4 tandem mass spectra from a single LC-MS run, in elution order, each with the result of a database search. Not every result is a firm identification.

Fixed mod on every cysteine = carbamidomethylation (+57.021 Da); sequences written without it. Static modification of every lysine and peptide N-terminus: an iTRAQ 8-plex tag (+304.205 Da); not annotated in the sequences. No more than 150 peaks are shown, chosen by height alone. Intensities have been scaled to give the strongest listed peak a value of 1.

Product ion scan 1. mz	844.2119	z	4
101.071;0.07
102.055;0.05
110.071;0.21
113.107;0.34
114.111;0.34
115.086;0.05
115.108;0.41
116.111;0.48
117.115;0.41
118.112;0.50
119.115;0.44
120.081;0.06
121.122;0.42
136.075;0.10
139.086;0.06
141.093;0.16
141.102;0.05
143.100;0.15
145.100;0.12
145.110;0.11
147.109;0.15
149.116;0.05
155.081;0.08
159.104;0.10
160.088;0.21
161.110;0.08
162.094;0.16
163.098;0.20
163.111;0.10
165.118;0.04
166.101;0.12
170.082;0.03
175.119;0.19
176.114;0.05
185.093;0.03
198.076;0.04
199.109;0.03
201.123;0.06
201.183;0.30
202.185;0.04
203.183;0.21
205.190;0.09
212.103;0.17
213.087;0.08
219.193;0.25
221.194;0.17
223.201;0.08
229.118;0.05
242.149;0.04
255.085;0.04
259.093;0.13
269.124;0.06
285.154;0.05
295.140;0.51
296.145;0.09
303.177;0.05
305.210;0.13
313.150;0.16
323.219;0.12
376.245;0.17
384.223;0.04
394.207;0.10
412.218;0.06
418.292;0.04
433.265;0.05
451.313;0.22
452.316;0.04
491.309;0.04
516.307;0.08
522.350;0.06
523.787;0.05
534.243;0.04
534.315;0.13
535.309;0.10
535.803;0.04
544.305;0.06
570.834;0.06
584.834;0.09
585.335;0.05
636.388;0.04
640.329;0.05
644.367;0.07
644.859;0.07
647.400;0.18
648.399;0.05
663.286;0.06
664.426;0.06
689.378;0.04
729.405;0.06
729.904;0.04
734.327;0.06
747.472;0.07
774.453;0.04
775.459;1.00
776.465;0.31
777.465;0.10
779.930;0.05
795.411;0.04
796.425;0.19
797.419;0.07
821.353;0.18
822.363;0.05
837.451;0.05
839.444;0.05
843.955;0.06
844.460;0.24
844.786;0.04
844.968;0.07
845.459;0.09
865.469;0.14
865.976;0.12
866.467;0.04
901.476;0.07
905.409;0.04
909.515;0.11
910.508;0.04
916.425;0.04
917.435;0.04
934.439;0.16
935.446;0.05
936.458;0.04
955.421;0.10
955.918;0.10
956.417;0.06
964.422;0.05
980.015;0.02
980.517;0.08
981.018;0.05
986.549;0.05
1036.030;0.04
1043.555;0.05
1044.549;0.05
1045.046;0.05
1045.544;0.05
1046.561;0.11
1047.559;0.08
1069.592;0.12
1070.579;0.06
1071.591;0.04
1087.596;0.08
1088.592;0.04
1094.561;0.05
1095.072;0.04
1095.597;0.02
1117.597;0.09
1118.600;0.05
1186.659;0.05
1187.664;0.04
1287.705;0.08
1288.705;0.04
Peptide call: AGTLQPGGTVVEGTAGN[Deamidated]TGIGLAHICNAK
Estimated confidence: 0.50
Other contenders: AGTLQPGGTVVEGTAGNTGIGLAHICNAK with an M+1 precursor 0.40
Matched peaks under the best match:
m/z 451.313: y1+
m/z 522.350: y2+
m/z 636.388: y3+
m/z 796.425: y4+
m/z 909.515: y5+
m/z 1046.561: y6+
m/z 523.787: y6++
m/z 1117.597: y7+
m/z 1287.705: y9+
m/z 644.367: y9++
m/z 729.405: y11++
m/z 779.930: y12++
m/z 837.451: y13++
m/z 901.476: y15++
m/z 980.517: y17++
m/z 1094.561: y19++
m/z 376.245: b1+
m/z 433.265: b2+
m/z 534.315: b3+
m/z 647.400: b4+
m/z 775.459: b5+
m/z 986.549: b8+
m/z 1087.596: b9+
m/z 1186.659: b10+
m/z 1036.030: y18-H2O++
m/z 516.307: b3-H2O+
m/z 1069.592: b9-H2O+
m/z 1070.579: b9-NH3+
m/z 212.103: PGG internal
m/z 242.149: GLA internal
m/z 313.150: PGGT internal
m/z 412.218: PGGTV internal
m/z 101.071: Imm-Q
m/z 102.055: Imm-E
m/z 110.071: Imm-H
m/z 305.210: whole tag
m/z 113.107: tag reporter
m/z 114.111: tag reporter
m/z 115.108: tag reporter
m/z 116.111: tag reporter
m/z 117.115: tag reporter
m/z 118.112: tag reporter
m/z 119.115: tag reporter
m/z 121.122: tag reporter
m/z 452.316: y1+ isotope
m/z 648.399: b4+ isotope
m/z 729.904: y11++ isotope
m/z 776.465: b5+ isotope
m/z 777.465: b5+ 2nd isotope
m/z 981.018: y17++ isotope
m/z 1047.559: y6+ isotope
m/z 1071.591: b9-NH3+ isotope
m/z 1088.592: b9+ isotope
m/z 1095.072: y19++ isotope
m/z 1118.600: y7+ isotope
m/z 1187.664: b10+ isotope
m/z 1288.705: y9+ isotope

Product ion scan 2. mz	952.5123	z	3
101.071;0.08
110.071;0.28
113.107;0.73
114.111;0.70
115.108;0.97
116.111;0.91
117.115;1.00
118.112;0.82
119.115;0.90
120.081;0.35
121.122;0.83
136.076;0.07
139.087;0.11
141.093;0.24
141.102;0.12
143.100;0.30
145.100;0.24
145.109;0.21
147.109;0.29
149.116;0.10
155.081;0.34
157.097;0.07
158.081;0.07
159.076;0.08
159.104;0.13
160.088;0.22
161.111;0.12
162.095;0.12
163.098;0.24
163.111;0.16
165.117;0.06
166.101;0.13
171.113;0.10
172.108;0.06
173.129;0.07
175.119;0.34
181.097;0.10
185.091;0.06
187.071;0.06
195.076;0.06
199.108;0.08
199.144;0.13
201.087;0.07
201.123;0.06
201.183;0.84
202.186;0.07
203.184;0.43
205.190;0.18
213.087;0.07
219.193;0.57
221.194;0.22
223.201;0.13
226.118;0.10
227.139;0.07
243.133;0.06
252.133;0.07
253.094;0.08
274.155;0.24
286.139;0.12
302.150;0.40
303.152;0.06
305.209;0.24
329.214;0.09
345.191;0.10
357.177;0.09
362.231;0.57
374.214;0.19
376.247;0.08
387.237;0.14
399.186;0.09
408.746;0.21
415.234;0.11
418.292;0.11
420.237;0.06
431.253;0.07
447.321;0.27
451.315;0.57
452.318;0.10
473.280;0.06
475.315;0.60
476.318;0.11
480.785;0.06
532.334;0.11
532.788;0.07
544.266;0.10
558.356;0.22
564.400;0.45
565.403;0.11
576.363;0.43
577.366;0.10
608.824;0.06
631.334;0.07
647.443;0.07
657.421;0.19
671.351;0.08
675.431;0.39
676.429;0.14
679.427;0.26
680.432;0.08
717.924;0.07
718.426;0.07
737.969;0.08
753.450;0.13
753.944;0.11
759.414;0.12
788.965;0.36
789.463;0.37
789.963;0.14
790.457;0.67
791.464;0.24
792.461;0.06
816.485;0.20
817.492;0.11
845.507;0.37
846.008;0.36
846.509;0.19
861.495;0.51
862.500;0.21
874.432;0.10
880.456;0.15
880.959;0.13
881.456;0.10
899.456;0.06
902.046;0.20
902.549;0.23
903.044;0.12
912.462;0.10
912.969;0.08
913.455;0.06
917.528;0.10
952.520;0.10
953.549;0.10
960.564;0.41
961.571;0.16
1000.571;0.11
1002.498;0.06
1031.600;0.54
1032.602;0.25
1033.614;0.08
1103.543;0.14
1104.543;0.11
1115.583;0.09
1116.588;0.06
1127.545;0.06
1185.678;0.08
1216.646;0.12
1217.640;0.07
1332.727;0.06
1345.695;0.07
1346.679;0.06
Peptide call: GITVN[Deamidated]AVAPGFIETDM[Oxidation]THDLK with an M+1 precursor
Estimated confidence: 0.90
Matched peaks:
m/z 451.315: y1+
m/z 564.400: y2+
m/z 679.427: y3+
m/z 816.485: y4+
m/z 408.746: y4++
m/z 917.528: y5+
m/z 532.788: y6++
m/z 912.462: y13++
m/z 362.231: b1+
m/z 475.315: b2+
m/z 576.363: b3+
m/z 675.431: b4+
m/z 790.457: b5+
m/z 861.495: b6+
m/z 960.564: b7+
m/z 1031.600: b8+
m/z 1185.678: b10+
m/z 1000.571: y6-CH4SO+
m/z 1216.646: y8-CH4SO+
m/z 880.456: y13-CH4SO++
m/z 558.356: b3-H2O+
m/z 657.421: b4-H2O+
m/z 447.321: a2+
m/z 226.118: APG internal
m/z 286.139: VN[Deamidated]A internal
m/z 302.150: PGF internal
m/z 357.177: N[Deamidated]AVA internal
m/z 415.234: PGFI internal
m/z 110.071: Imm-H
m/z 305.209: whole tag
m/z 113.107: tag reporter
m/z 114.111: tag reporter
m/z 115.108: tag reporter
m/z 116.111: tag reporter
m/z 117.115: tag reporter
m/z 118.112: tag reporter
m/z 119.115: tag reporter
m/z 121.122: tag reporter
m/z 303.152: PGF internal isotope
m/z 452.318: y1+ isotope
m/z 476.318: b2+ isotope
m/z 565.403: y2+ isotope
m/z 577.366: b3+ isotope
m/z 676.429: b4+ isotope
m/z 680.432: y3+ isotope
m/z 791.464: b5+ isotope
m/z 792.461: b5+ 2nd isotope
m/z 817.492: y4+ isotope
m/z 862.500: b6+ isotope
m/z 880.959: y13-CH4SO++ isotope
m/z 881.456: y13-CH4SO++ 2nd isotope
m/z 912.969: y13++ isotope
m/z 961.571: b7+ isotope
m/z 1032.602: b8+ isotope
m/z 1033.614: b8+ 2nd isotope
m/z 1217.640: y8-CH4SO+ isotope

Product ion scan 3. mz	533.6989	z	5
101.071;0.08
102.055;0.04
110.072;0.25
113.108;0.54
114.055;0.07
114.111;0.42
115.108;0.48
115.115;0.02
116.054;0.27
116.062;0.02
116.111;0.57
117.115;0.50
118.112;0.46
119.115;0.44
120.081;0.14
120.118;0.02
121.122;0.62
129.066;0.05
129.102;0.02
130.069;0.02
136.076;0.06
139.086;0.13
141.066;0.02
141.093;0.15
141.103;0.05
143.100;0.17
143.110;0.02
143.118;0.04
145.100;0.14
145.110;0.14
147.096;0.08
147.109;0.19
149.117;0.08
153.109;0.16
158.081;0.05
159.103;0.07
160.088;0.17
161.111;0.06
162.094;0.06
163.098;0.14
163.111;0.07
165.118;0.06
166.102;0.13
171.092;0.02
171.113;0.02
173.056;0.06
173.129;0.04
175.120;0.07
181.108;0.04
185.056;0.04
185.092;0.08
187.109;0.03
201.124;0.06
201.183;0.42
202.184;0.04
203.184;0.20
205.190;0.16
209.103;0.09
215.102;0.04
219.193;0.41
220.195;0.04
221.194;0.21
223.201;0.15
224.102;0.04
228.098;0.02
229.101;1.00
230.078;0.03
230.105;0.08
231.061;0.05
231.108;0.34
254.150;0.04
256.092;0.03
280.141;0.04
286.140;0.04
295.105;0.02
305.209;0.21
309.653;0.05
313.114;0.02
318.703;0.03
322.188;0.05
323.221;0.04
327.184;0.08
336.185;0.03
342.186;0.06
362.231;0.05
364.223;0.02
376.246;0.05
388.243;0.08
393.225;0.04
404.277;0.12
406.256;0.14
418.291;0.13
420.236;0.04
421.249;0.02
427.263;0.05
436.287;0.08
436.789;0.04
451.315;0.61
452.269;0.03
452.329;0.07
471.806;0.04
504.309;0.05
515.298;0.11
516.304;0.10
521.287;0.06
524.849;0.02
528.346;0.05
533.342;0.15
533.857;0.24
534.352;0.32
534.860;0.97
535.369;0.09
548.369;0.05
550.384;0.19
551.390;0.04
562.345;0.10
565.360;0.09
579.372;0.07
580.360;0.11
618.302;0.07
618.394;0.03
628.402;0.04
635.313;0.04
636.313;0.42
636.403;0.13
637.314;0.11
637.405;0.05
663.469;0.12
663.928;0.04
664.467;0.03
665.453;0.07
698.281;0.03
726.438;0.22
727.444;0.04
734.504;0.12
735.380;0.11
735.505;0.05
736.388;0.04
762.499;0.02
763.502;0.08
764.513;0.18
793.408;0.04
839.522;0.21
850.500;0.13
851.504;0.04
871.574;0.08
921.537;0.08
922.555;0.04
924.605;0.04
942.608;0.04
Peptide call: TN[Deamidated]DVAGDGTTTATVLAHAIVK
Estimated confidence: 0.99
Matched peaks:
m/z 451.315: y1+
m/z 550.384: y2+
m/z 663.469: y3+
m/z 734.504: y4+
m/z 871.574: y5+
m/z 436.287: y5++
m/z 942.608: y6+
m/z 471.806: y6++
m/z 528.346: y7++
m/z 628.402: y9++
m/z 663.928: y10++
m/z 406.256: b1+
m/z 521.287: b2+
m/z 636.313: b3+
m/z 735.380: b4+
m/z 618.302: b3-H2O+
m/z 230.078: GDG internal
m/z 280.141: AHA internal
m/z 286.140: DVA internal
m/z 322.188: LAH internal
m/z 393.225: LAHA internal
m/z 110.072: Imm-H
m/z 305.209: whole tag
m/z 113.108: tag reporter
m/z 114.111: tag reporter
m/z 115.108: tag reporter
m/z 115.115: tag reporter
m/z 116.111: tag reporter
m/z 117.115: tag reporter
m/z 118.112: tag reporter
m/z 119.115: tag reporter
m/z 120.118: tag reporter
m/z 121.122: tag reporter
m/z 436.789: y5++ isotope
m/z 551.390: y2+ isotope
m/z 637.314: b3+ isotope
m/z 664.467: y3+ isotope
m/z 735.505: y4+ isotope
m/z 736.388: b4+ isotope

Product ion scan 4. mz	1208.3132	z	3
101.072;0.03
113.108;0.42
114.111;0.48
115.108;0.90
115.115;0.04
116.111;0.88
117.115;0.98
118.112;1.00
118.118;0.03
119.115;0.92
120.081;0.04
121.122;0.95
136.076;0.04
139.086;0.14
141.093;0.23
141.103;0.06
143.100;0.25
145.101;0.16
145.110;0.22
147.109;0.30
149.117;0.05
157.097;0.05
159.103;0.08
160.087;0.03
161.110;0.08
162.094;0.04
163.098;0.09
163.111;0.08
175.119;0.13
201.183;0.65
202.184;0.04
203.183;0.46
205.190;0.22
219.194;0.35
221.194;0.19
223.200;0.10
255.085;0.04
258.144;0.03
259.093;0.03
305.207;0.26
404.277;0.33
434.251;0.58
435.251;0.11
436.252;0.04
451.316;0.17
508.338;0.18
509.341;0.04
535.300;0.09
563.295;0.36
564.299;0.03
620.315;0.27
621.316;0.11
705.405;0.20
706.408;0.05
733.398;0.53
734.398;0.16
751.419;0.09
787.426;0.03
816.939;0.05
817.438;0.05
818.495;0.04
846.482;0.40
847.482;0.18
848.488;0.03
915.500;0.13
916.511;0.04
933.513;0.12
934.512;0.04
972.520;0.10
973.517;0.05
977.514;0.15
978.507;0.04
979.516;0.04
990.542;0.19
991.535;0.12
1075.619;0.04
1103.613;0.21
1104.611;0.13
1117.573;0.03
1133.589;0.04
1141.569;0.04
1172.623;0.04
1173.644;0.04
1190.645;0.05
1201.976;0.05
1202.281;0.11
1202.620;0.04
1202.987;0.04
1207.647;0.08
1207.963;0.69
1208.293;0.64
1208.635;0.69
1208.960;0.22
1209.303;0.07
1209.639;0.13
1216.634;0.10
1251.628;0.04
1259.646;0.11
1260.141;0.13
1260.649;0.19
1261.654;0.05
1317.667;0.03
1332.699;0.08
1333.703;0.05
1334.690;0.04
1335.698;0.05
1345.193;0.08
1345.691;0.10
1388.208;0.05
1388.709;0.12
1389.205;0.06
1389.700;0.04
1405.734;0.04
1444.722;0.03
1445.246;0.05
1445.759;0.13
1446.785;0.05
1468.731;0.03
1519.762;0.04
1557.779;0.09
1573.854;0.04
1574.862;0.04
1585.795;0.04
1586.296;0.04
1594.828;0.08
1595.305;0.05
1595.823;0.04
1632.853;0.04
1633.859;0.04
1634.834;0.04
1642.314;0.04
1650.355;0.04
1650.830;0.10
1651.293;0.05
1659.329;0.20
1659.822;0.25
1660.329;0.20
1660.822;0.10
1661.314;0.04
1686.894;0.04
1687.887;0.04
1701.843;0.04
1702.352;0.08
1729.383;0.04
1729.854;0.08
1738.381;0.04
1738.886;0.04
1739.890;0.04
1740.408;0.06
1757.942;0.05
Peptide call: EEGLLSGISSGANLCAAIQLAQRPENEGK with an M+2 precursor
Estimated confidence: 0.98
Matched peaks:
m/z 451.316: y1+
m/z 508.338: y2+
m/z 751.419: y4+
m/z 977.514: y6+
m/z 1332.699: y9+
m/z 1573.854: y11+
m/z 787.426: y11++
m/z 1757.942: y13+
m/z 1172.623: y19++
m/z 1259.646: y21++
m/z 1388.208: y24++
m/z 434.251: b1+
m/z 563.295: b2+
m/z 620.315: b3+
m/z 733.398: b4+
m/z 846.482: b5+
m/z 933.513: b6+
m/z 990.542: b7+
m/z 1103.613: b8+
m/z 1190.645: b9+
m/z 1334.690: b11+
m/z 1405.734: b12+
m/z 1519.762: b13+
m/z 1632.853: b14+
m/z 1585.795: b28++
m/z 1335.698: y23-H2O++
m/z 915.500: b6-H2O+
m/z 972.520: b7-H2O+
m/z 535.300: a2+
m/z 705.405: a4+
m/z 1075.619: a8+
m/z 1201.976: parent-NH3+++
m/z 258.144: LSG internal
m/z 101.072: Imm-Q
m/z 113.108: tag reporter
m/z 114.111: tag reporter
m/z 115.108: tag reporter
m/z 115.115: tag reporter
m/z 116.111: tag reporter
m/z 117.115: tag reporter
m/z 118.112: tag reporter
m/z 118.118: tag reporter
m/z 119.115: tag reporter
m/z 121.122: tag reporter
m/z 435.251: b1+ isotope
m/z 436.252: b1+ 2nd isotope
m/z 509.341: y2+ isotope
m/z 564.299: b2+ isotope
m/z 621.316: b3+ isotope
m/z 706.408: a4+ isotope
m/z 734.398: b4+ isotope
m/z 847.482: b5+ isotope
m/z 848.488: b5+ 2nd isotope
m/z 916.511: b6-H2O+ isotope
m/z 934.512: b6+ isotope
m/z 973.517: b7-H2O+ isotope
m/z 1104.611: b8+ isotope
m/z 1260.141: y21++ isotope
m/z 1260.649: y21++ 2nd isotope
m/z 1333.703: y9+ isotope
m/z 1388.709: y24++ isotope
m/z 1389.205: y24++ 2nd isotope
m/z 1389.700: y24++ 3rd isotope
m/z 1574.862: y11+ isotope
m/z 1586.296: b28++ isotope
m/z 1633.859: b14+ isotope

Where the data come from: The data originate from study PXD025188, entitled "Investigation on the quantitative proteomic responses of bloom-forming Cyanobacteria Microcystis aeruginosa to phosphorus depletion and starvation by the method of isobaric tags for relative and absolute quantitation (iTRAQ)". The sample comes from Microcystis aeruginosa. The study asks how phosphorus limitation changes the proteome of the bloom-forming cyanobacterium Microcystis aeruginosa FACHB-905 and its microcystin production. Cultures were grown for 7 days at 5.4, 0.054 or 0 mg/L phosphorus, and biological replicates were combined in one 8-plex iTRAQ experiment. The runs are the 15 SCX fractions of that single labelled mixture. Recorded for this sample: strain: FACHB-905; material: cells; medium: BG-11 with varied phosphorus; time: 7 days; mixed conditions: phosphorus 5.4 mg/L (2 replicates), 0.054 mg/L (3 replicates), 0 mg/L (3 replicates); fraction: SCX fraction 9. Peptides were generated by digestion with trypsin. For these measurements the instrument was Q Exactive HF and fragmentation was done by HCD.